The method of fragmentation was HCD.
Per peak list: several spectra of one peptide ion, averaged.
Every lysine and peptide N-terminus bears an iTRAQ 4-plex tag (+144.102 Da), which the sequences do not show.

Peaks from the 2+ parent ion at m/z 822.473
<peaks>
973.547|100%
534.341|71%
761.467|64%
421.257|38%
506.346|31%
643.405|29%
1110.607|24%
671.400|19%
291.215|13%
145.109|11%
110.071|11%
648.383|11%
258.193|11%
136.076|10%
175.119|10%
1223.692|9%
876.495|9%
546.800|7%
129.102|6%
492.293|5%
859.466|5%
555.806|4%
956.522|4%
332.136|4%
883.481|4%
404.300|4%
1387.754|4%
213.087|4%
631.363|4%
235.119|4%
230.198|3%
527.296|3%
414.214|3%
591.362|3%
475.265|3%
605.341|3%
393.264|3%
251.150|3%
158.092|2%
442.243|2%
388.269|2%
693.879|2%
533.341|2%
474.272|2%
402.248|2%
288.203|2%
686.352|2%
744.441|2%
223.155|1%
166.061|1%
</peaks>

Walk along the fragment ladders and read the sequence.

Precursor m/z = 822.473, charge = 2+, neutral mass = 1642.931 Da.

The y-ion series, read from the C-terminus, with a start of 19.018 (water plus a proton):
y1 175.119: +156.101 = R
y2 288.203: +113.084 = L/I
y4 492.293: +204.090 = a gap that could be F + G
y5 591.362: +99.069 = V
y6 648.383: +57.021 = G
y7 761.467: +113.084 = L/I
y8 876.495: +115.028 = D
y9 973.547: +97.052 = P
y10 1110.607: +137.060 = H
y11 1223.692: +113.085 = L/I
Last y ion to whole peptide (MH+): 420.25 = a gap that could be L/I + Y, after taking off the terminal +144.10

Stepping through the b ions from the N-terminus, beginning from a proton (1.007):
b1 258.193: +257.186 = L/I with the terminal +144.10
b2 421.257: +163.064 = Y
b3 534.341: +113.084 = L/I
b4 671.400: +137.059 = H
b6 883.481: +212.081 = a gap that could be D + P

The steps fix LYLHPDLGV[204.090]LR, where a mass stands for residues that they leave open. I and L are not distinguished.

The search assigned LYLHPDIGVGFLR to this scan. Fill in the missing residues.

- GF: calculated 204.090, observed 204.090
Whole peptide: calculated 1642.932 Da, measured 1642.931.

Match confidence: 99%
Identified fragments:
m/z 973.547: y9
m/z 534.341: b3
m/z 761.467: y7
m/z 421.257: b2
m/z 506.346: a3
m/z 643.405: a4
m/z 1110.607: y10
m/z 671.400: b4
m/z 145.109: whole tag
m/z 110.071: imm(H)
m/z 648.383: y6
m/z 258.193: b1
m/z 136.076: imm(Y)
m/z 175.119: y1
m/z 1223.692: y11
m/z 876.495: y8
m/z 546.800: y10-18^2+
m/z 492.293: y4
m/z 859.466: y8-17
m/z 555.806: y10^2+
m/z 956.522: y9-17
m/z 883.481: b6
m/z 213.087: int(PD)
m/z 631.363: y6-17
m/z 235.119: int(HP)
m/z 230.198: a1
m/z 527.296: b8^2+
m/z 414.214: int(YLH)
m/z 591.362: y5
m/z 475.265: y4-17
m/z 605.341: b10^2+
m/z 393.264: a2
m/z 251.150: int(LH)
m/z 158.092: y1-17
m/z 442.243: b6^2+
m/z 693.879: y12^2+
m/z 288.203: y2
m/z 744.441: y7-17
m/z 223.155: int(LH-28)